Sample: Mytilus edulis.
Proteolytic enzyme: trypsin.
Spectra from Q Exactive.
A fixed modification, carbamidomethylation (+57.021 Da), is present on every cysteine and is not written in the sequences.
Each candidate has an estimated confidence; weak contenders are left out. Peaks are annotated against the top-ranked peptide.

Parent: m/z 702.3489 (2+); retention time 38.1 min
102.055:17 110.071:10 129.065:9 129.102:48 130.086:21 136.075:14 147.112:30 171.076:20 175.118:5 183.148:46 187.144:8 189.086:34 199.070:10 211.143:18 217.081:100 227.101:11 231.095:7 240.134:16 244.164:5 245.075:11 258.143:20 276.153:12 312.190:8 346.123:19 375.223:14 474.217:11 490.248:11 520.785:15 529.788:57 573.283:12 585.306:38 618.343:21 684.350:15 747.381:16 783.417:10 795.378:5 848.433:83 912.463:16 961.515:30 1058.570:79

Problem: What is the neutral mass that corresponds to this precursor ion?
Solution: With 1.00728 as the proton mass, (m/z − 1.00728) × 2 = 1402.683 Da.

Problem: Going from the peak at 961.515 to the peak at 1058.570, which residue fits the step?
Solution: gap=97.055; residue=proline (P); residue mass=97.053

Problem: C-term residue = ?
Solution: Lysine (K)

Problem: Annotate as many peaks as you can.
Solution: imm. E 102.055; y1-H2O 129.102; y1-NH3 130.086; y1 147.112; int(PI-CO) 183.148; a2 189.086; b2-H2O 199.070; int(PI) 211.143; b2 217.081; int(EP) 227.101; int(TE) 231.095; int(DE) 245.075; y2-H2O 258.143; y2 276.153; int(PIT) 312.190; b3 346.123; y3 375.223; int(TEKD) 474.217; y4 490.248; y9-H2O++ 520.785; y9++ 529.788; y10-H2O++ 585.306; y5 618.343; int(PITEKD) 684.350; y6 747.381; y7 848.433; y8 961.515; y9 1058.570

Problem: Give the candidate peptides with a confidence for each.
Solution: {"TDEPITEKDVEK": "very high"}

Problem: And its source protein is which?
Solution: Uncharacterized protein (MEDL_41114, A0A8S3TCP7), residues 50 to 61.

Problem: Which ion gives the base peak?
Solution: mz=217.081; ion=b2; description=the first 2 residues (TD), charge 1+

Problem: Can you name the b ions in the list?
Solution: b2 and b3.